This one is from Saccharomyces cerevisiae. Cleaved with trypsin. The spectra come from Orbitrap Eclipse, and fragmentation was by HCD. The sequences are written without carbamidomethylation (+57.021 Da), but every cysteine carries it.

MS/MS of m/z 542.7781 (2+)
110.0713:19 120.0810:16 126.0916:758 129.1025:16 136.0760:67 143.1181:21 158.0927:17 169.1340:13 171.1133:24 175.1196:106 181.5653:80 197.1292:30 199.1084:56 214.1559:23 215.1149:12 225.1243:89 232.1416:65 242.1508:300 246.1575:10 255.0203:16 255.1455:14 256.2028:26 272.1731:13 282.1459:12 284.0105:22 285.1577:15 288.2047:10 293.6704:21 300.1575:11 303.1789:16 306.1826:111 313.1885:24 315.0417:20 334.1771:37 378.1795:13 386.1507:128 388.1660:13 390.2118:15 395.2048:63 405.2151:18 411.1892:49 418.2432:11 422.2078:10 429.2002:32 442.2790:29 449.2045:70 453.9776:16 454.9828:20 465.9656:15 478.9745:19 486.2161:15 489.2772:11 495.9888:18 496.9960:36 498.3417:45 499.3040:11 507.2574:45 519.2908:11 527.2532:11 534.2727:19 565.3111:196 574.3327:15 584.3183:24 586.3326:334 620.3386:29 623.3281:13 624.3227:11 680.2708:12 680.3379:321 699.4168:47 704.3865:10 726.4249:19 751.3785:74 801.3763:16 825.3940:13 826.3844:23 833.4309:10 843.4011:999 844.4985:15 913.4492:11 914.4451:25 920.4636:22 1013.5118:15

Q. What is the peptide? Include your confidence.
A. AK(+42.01)YDK(+42.01)YGR, 90%

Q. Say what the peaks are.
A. y6+ = 843.4011 | Imm-K(ac)-NH3 = 126.0916 | y5+ = 680.3379 | b2+ = 242.1508 | y4+ = 565.3111 | internal K(+42.01)Y-CO = 306.1826 | y1+ = 175.1196 | b2-NH3+ = 225.1243 | internal K(+42.01)YD = 449.2045 | Imm-Y = 136.0760 | y2+ = 232.1416 | y3+ = 395.2048 | y7++ = 507.2574 | internal K(+42.01)Y = 334.1771 | a2+ = 214.1559 | Imm-K(ac) = 143.1181 | b3+ = 405.2151 | y1-NH3+ = 158.0927 | y7+ = 1013.5118 | y6-H2O+ = 825.3940 | y3-NH3+ = 378.1795 | y2-NH3+ = 215.1149 | y6++ = 422.2078

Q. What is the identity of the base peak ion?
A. m/z 843.4011 corresponds to y6+, i.e. the last 6 residues (YDKYGR), charge 1+.

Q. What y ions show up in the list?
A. y1, y2, y3, y4, y5, y6 and y7.

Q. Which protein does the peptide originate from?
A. DnaJ-like protein 1 (DJP1, P40564), residues 65 to 72.

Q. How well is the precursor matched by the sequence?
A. Expected m/z 542.7747; deviation +6.2 ppm.